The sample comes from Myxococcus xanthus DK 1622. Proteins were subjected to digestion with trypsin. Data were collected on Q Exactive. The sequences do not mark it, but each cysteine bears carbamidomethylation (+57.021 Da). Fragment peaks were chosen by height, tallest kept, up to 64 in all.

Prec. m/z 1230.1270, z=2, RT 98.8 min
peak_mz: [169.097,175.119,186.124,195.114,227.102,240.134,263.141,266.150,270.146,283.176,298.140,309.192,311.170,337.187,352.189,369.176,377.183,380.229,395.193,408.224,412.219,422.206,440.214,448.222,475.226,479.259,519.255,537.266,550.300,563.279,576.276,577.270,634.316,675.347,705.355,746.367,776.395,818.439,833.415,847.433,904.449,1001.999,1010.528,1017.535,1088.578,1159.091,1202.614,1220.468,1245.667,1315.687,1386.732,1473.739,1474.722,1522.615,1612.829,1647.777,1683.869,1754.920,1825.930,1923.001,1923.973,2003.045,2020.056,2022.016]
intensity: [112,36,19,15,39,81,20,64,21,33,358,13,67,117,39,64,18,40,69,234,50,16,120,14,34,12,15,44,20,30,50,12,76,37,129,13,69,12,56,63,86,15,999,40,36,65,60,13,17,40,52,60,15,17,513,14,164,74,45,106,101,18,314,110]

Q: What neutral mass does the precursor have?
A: Take the m/z, subtract 1.00728, multiply what remains by 2, and you get 2458.239 Da.

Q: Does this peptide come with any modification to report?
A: No, nothing to report.

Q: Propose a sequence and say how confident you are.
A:
* AAPAEPPAAAPEALNALASAVTGGGER, high

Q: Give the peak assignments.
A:
- 1010.528: y22++
- 1612.829: y17
- 298.140: internal PAE
- 2020.056: y22
- 408.224: internal PPAAA
- 1683.869: y18
- 705.355: b8
- 440.214: b5
- 337.187: internal PPAA
- 169.097: internal AP
- 1923.001: y21
- 904.449: y10
- 240.134: b3
- 634.316: b7
- 1754.920: y19
- 395.193: internal PAEP
- 776.395: b9
- 311.170: b4
- 1159.091: y25++
- 266.150: internal PPA
- 369.176: internal APAE
- 847.433: b10
- 1202.614: y13
- 833.415: y9
- 1386.732: y15
- 412.219: a5
- 576.276: y6
- 1825.930: y20
- 537.266: b6
- 1315.687: y14
- 1017.535: y11
- 227.102: internal EP
- 675.347: y7
- 175.119: y1
- 1088.578: y12
- 475.226: y5
- 283.176: a4
- 2003.045: y22-NH3
- 422.206: b5-H2O
- 1001.999: y22-NH3++
- 519.255: b6-H2O
- 195.114: internal PP

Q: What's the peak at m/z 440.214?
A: The peak at m/z 440.214 is the ion b5, which here means the first 5 residues (AAPAE), charge 1+.

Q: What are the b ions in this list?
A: b3, b4, b5, b6, b7, b8, b9 and b10.